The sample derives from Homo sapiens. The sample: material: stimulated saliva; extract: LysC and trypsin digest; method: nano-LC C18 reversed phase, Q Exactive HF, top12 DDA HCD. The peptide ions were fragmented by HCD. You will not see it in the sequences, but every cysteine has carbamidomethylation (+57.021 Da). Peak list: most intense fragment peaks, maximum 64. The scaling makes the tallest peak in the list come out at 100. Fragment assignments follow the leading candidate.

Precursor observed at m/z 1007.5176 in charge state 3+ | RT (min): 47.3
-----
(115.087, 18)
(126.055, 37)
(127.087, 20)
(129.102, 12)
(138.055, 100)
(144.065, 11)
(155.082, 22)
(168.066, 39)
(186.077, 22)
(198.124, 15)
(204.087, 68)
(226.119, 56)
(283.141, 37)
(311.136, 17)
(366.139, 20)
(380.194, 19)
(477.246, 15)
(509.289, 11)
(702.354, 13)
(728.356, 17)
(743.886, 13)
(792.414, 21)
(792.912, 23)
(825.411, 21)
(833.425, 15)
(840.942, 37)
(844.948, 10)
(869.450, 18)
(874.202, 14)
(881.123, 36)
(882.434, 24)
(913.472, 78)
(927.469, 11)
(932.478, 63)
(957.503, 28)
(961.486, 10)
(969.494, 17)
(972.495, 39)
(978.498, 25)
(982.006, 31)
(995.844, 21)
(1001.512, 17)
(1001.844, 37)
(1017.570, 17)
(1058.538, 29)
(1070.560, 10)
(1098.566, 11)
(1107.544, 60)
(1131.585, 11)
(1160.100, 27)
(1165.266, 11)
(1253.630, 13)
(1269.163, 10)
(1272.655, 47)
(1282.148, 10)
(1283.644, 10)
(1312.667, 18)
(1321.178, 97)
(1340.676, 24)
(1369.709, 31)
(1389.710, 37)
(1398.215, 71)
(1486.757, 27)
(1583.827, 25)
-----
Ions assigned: y7 728.356, y8 825.411, y9 882.434, y11 1107.544, y14 1389.710, y15 1486.757, y15^2 743.886, y16 1583.827, y16^2 792.414, y17^2 840.942, y18^2 869.450, y20^2 982.006, y23^2 1131.585, y24^2 1160.100, y26^2 1272.655, y27^2 1321.178, y28^2 1369.709, y28^3 913.472, y29^2 1398.215, y29^3 932.478, b2 226.119, b3 283.141, b4 380.194, b5 477.246, b7 702.354, b11 1058.538, b13 1283.644, b14 1340.676, b20^2 957.503, b23^2 1098.566, y27-NH3^2 1312.667, a2 198.124, p-H2O^3 1001.512, p-NH3^3 1001.844, internal GP-CO 127.087, internal GP 155.082, y16^2 isotope 792.912
Putative peptide: PQGPPPQGGNKPQGPPPPGKPQGPPPQGDKS [firm, 99%]
Elemental formula: C133H206N40O41; Theoretical neutral mass: 3019.5264 Da; Error: +1.5 ppm; Share of listed intensity explained: 65%; Precursor neutral mass: 3019.531 Da; Residues the ladder does not order: P1-Q2, P6-Q7, G9-K11, P12-Q13, P18-K20, P21-Q22, P25-S31